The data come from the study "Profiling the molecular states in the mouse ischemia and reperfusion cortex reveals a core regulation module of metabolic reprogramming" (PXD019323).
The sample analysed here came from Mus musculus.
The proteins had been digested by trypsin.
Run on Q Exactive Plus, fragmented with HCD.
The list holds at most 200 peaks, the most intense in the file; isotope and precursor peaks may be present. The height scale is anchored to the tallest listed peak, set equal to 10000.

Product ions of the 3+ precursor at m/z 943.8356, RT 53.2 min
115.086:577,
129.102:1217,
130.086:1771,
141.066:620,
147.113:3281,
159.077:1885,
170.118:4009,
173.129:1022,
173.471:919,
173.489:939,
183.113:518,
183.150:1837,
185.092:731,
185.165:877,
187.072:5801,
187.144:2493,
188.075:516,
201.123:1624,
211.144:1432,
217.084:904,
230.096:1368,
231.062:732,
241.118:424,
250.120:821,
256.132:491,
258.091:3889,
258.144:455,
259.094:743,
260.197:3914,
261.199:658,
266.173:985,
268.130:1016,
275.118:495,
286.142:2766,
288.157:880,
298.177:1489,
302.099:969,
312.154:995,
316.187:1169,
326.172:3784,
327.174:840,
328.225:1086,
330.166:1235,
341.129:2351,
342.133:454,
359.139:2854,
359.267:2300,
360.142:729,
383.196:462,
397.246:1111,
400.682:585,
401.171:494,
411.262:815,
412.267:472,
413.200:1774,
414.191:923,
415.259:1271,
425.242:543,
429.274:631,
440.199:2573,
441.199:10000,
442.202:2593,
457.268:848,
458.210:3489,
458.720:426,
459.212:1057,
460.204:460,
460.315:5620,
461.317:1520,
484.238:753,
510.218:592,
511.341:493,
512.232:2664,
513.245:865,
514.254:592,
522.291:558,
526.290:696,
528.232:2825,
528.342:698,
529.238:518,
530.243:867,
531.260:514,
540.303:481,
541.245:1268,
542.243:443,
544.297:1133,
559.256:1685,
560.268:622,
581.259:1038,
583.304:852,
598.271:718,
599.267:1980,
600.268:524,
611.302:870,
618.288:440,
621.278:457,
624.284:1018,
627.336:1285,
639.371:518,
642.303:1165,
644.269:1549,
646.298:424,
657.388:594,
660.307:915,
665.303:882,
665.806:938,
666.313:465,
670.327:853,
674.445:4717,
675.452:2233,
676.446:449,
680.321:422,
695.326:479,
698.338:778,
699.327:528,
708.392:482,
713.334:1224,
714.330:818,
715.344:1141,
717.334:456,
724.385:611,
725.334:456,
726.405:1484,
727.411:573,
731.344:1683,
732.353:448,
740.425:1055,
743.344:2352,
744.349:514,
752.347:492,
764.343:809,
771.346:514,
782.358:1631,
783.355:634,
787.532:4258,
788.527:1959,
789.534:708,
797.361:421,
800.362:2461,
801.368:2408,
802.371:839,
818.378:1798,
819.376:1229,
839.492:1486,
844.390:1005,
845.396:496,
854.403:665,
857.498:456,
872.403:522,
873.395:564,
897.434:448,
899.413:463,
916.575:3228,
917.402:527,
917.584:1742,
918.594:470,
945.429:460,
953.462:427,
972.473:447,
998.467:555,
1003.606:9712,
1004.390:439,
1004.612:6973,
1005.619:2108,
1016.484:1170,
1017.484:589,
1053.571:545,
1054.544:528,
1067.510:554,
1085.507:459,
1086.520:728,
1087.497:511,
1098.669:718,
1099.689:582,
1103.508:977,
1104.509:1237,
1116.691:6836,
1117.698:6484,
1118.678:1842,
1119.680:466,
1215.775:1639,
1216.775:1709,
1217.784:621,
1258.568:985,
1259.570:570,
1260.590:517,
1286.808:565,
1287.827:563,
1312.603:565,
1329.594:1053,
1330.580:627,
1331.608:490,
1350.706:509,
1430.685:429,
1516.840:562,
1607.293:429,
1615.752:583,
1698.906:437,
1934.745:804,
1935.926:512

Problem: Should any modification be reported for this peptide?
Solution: Yes, it carries carbamidomethylation on C5 and hydroxyisobutyrylation on K22.

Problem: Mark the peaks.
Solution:
441.199  internal PLDD
1003.606  y8
1004.612  y8 iso1
1116.691  y9
1117.698  y9 iso1
187.072  b2
460.315  y4
674.445  y5
787.532  y6
260.197  y2
326.172  internal EVP
458.210  internal VPC(cam)T
147.113  y1
916.575  y7
359.139  internal PC(cam)T
286.142  b3
442.202  internal PLDD iso1
743.344  b7
341.129  internal PC(cam)T-H2O
359.267  y3
675.452  y5 iso1
1005.619  y8 iso2
159.077  a2
130.086  y1-NH3
917.584  y7 iso1
559.256  internal PC(cam)TVT
644.269  b6
461.317  y4 iso1
298.177  internal SPL
415.259  internal K(hib)TV
1104.509  b11 iso1
330.166  internal LSE
129.102  y1-H2O
1016.484  b10
715.344  a7
544.297  internal SELK(hib)
397.246  internal K(hib)TV-H2O
459.212  internal VPC(cam)T iso1
268.130  b3-H2O
844.390  b8
312.154  internal LSE-H2O
1103.508  b11
302.099  internal DDA
660.307  internal PC(cam)TVTT
611.302  internal PLDDAV
457.268  internal ELK(hib)
327.174  internal EVP iso1
411.262  internal LK(hib)T-H2O
360.142  internal PC(cam)T iso1
1098.669  y9-H2O
528.342  internal LK(hib)TV
261.199  y2 iso1
429.274  internal LK(hib)T
1017.484  b10 iso1
1286.808  y11
1516.840  y13
998.467  b10-H2O
188.075  b2 iso1
744.349  b7 iso1
845.396  b8 iso1
401.171  internal DDAV
256.132  internal ASP
412.267  internal LK(hib)T-H2O iso1
918.594  y7 iso2
383.196  b4
1085.507  b11-H2O
725.334  b7-H2O
258.144  a3
342.133  internal PC(cam)T-H2O iso1

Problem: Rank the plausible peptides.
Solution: GEVPC(cam)TVTTASPLDDAVLSELK(hib)TVLK
Confidence: 0.90